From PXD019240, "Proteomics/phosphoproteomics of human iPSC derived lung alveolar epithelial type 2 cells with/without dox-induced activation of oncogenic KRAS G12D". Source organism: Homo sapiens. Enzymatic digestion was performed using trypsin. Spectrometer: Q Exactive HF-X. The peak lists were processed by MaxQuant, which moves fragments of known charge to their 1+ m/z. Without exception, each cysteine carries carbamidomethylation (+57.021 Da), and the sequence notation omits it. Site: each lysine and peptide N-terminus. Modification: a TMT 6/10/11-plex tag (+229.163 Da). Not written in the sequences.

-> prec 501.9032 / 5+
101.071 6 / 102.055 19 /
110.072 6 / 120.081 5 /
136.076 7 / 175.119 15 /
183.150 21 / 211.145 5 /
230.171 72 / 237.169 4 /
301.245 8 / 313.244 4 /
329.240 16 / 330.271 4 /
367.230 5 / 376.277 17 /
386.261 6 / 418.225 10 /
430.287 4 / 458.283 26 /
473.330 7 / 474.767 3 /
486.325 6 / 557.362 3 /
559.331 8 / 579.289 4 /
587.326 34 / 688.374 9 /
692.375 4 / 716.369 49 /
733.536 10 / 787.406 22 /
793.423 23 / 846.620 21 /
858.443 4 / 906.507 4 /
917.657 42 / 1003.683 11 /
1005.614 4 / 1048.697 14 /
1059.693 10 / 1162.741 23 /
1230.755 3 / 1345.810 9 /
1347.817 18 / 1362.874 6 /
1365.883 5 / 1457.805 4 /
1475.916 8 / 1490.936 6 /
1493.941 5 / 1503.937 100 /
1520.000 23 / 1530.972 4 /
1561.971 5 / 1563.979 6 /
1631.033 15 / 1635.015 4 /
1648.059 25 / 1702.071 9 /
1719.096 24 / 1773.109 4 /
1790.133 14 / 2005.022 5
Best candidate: VEEEAAQKNMALKK, confident, 99%
Modified residues: only the fixed ones | Formula: C99[13C]16H197N23[15N]4O31S | Calculated monoisotopic mass: 2504.4808 Da | Precursor mass error: -0.5 ppm | Intensity explained: 61% | Bonds covered: 13 of 13 | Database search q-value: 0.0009 | Protein's organism: Homo sapiens | Measured neutral mass: 2504.480 Da | Residues whose order the peaks leave open: none
Fragment annotation: y1 = 376.277 | y2 = 733.536 | y3 = 846.620 | y4 = 917.657 | y5 = 1048.697 | y6 = 1162.741 | y7 = 1520.000 | y8 = 1648.059 | y9 = 1719.096 | y10 = 1790.133 | b1 = 329.240 | b2 = 458.283 | b3 = 587.326 | b4 = 716.369 | b5 = 787.406 | b6 = 858.443 | b9 = 1457.805 | y8-NH3 = 1631.033 | y9-NH3 = 1702.071 | y10-NH3 = 1773.109 | a1 = 301.245 | a2 = 430.287 | a3 = 559.331 | a4 = 688.374 | internal QK = 486.325 | internal AQK = 557.362 | immonium Q = 101.071 | immonium E = 102.055 | tag ion = 230.171